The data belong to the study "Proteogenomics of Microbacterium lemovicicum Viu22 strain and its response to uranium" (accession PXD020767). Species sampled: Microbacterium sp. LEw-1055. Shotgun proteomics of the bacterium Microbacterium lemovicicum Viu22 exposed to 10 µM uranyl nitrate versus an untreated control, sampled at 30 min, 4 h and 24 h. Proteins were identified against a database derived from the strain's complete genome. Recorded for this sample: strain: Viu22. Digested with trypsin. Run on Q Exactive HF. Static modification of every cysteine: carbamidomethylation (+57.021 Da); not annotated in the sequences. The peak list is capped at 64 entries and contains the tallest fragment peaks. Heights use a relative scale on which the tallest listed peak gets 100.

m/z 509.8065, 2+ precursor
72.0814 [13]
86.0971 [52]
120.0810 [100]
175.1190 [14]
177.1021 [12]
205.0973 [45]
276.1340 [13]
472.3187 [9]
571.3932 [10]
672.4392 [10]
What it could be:
* FGAATVILAR 0.50
* FGAATVLLAR 0.50
These differ only by I and L, which have the same mass.
Peaks accounted for (best match): y1 175.1190; y5 571.3932; y6 672.4392; b2 205.0973; b3 276.1340; a2 177.1021; Imm-V 72.0814; Imm-L/I 86.0971; Imm-F 120.0810